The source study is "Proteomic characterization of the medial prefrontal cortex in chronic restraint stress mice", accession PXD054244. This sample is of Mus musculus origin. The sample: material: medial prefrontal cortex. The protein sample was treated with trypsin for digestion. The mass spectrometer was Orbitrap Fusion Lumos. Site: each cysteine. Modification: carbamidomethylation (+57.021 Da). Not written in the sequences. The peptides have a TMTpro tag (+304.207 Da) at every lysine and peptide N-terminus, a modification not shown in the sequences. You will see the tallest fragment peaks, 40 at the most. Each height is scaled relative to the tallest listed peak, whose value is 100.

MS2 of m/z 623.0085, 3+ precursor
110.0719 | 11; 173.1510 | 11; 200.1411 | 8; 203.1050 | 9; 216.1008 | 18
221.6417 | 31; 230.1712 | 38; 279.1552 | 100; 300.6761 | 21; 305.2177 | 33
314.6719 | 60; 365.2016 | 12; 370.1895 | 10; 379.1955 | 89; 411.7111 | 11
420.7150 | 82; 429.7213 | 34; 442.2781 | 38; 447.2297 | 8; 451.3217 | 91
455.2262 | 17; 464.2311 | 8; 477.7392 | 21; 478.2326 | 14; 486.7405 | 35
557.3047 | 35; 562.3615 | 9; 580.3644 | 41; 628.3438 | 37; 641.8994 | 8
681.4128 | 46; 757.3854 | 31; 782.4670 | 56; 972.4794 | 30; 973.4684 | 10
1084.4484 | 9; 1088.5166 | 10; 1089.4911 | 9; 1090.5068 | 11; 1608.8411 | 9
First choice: HDAETNITTEK (99%)
Modified residues: only the fixed ones | Monoisotopic mass: 1865.9980 Da | Mass error: +3.0 ppm | Bonds covered: 10 of 10 | Species: Mus musculus | Order taken from the database: none
Explained peaks: 451.3217 (y(1)+), 580.3644 (y(2)+), 681.4128 (y(3)+), 782.4670 (y(4)+), 442.2781 (b(1)+), 221.6417 (b(1)++), 557.3047 (b(2)+), 279.1552 (b(2)++), 628.3438 (b(3)+), 314.6719 (b(3)++), 757.3854 (b(4)+), 379.1955 (b(4)++), 429.7213 (b(5)++), 972.4794 (b(6)+), 486.7405 (b(6)++), 562.3615 (y(2)-H2O+), 370.1895 (b(4)-H2O++), 420.7150 (b(5)-H2O++), 477.7392 (b(6)-H2O++), 478.2326 (b(6)-NH3++), 203.1050 (int(TT)), 216.1008 (int(TN)), 110.0719 (immonium H), 305.2177 (whole tag)